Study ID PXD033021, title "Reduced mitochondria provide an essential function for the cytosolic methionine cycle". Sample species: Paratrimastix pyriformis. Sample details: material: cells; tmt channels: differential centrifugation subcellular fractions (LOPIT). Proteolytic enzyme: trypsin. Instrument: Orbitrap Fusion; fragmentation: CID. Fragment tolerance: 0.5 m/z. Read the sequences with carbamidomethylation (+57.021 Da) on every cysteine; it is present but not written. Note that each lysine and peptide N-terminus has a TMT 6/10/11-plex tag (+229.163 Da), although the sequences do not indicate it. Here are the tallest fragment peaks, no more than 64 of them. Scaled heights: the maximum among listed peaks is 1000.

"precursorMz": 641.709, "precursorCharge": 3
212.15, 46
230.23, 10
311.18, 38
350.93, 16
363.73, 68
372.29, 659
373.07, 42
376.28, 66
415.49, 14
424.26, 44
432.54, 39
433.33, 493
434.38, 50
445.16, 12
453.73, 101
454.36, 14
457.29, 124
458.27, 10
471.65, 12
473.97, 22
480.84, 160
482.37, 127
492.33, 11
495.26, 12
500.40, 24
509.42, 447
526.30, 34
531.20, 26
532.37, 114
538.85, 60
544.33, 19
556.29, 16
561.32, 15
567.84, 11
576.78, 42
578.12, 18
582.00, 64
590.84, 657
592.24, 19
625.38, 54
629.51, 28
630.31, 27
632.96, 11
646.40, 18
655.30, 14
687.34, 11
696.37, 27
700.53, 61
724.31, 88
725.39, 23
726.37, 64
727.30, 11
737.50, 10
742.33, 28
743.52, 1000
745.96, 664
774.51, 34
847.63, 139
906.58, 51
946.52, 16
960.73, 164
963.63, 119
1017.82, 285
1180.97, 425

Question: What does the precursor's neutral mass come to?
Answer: Take the m/z, subtract 1.00728, multiply what remains by 3, and you get 1922.105 Da.

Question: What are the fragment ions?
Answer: 376.28 y1, 433.33 y2, 532.37 y3, 743.52 y5, 372.29 y5^2+, 906.58 y6, 453.73 y6^2+, 963.63 y7, 482.37 y7^2+, 538.85 y8^2+, 457.29 b2, 700.53 b5, 847.63 b6, 960.73 b7, 480.84 b7^2+, 1017.82 b8, 509.42 b8^2+, 1180.97 b9, 590.84 b9^2+, 696.37 b11^2+, 745.96 b12^2+, 774.51 b13^2+, 629.51 y4-17, 526.30 b3-18, 625.38 b4-18, 500.40 b8-18^2+, 582.00 b9-18^2+, 434.38 y2 isotope, 458.27 b2 isotope

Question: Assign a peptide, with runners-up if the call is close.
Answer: NISVGFIGYPNVGK (confidence 99%)

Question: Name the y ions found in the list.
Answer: y1, y2, y3, y5, y6, y7 and y8.

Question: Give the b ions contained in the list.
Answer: b2, b5, b6, b7, b8, b9, b11, b12 and b13.

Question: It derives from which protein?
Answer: Nucleolar GTP-binding protein 2 (PAPYR_4925, A0ABQ8UL22), residues 326 to 339.

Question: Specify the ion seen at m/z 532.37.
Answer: The signal at m/z 532.37 corresponds to y3, namely the last 3 residues (VGK), charge 1+.